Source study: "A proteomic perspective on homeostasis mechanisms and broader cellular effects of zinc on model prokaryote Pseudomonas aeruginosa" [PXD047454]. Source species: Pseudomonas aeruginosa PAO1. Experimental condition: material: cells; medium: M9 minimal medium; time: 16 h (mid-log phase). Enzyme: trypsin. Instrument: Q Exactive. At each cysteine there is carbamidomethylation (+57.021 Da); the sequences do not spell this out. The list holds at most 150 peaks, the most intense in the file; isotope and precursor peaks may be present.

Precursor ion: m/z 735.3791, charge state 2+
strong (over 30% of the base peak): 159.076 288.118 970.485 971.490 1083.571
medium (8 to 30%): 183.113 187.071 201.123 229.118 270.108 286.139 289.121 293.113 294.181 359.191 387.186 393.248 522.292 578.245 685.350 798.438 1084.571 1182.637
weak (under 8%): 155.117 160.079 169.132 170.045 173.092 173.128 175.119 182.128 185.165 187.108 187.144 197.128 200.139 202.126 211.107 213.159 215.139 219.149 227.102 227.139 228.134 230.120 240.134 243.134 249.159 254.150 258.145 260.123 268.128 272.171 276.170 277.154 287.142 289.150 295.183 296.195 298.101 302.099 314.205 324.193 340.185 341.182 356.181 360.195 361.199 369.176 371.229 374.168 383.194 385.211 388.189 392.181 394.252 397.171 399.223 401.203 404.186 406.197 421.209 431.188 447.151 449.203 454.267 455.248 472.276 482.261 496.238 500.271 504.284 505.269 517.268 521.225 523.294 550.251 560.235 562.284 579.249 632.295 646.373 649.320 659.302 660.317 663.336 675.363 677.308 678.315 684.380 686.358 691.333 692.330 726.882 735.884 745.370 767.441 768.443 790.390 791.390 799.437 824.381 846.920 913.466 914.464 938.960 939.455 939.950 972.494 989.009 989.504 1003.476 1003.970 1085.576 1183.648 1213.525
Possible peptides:
  TGEVLGDLYEVFK 99%
Elemental formula: C68H104N14O22; Calculated mass: 1468.7450 Da; Error: -0.9 ppm; Backbone bonds with an ion: 10 of 12; Species: Pseudomonas aeruginosa; Precursor neutral mass: 1468.744 Da; Order taken from the database: T1-G2, F12-K13
Fragment matches:
| m/z | ion |
|---|---|
| 159.08 | b2+ |
| 160.08 | b2+ iso1 |
| 185.17 | int VL-CO |
| 187.07 | int GE |
| 201.12 | int EV-CO |
| 202.13 | int EV-CO iso1 |
| 211.11 | int EV-H2O |
| 213.16 | int VL |
| 229.12 | int EV |
| 230.12 | int EV iso1 |
| 260.12 | a3+ |
| 268.13 | int GEV-H2O |
| 270.11 | b3-H2O+ |
| 276.17 | y2-H2O+ |
| 277.15 | y2-NH3+ |
| 286.14 | int GEV |
| 287.14 | int GEV iso1 |
| 288.12 | b3+ |
| 289.12 | b3+ iso1 |
| 293.11 | int YE |
| 294.18 | y2+ |
| 295.18 | y2+ iso1 |
| 359.19 | a4+ |
| 360.20 | a4+ iso1 |
| 361.20 | a4+ iso2 |
| 369.18 | b4-H2O+ |
| 385.21 | int VLGD |
| 387.19 | b4+ |
| 388.19 | b4+ iso1 |
| 392.18 | int DLY |
| 393.25 | y3+ |
| 394.25 | y3+ iso1 |
| 399.22 | int GEVL |
| 406.20 | int LYE |
| 449.20 | int GDLY |
| 472.28 | a5+ |
| 482.26 | b5-H2O+ |
| 500.27 | b5+ |
| 504.28 | y4-H2O+ |
| 505.27 | y4-NH3+ |
| 521.23 | int DLYE |
| 522.29 | y4+ |
| 523.29 | y4+ iso1 |
| 685.35 | y5+ |
| 686.36 | y5+ iso1 |
| 798.44 | y6+ |
| 799.44 | y6+ iso1 |
| 913.47 | y7+ |
| 914.46 | y7+ iso1 |
| 970.49 | y8+ |
| 971.49 | y8+ iso1 |
| 972.49 | y8+ iso2 |
| 1083.57 | y9+ |
| 1084.57 | y9+ iso1 |
| 1085.58 | y9+ iso2 |
| 1182.64 | y10+ |
| 1183.65 | y10+ iso1 |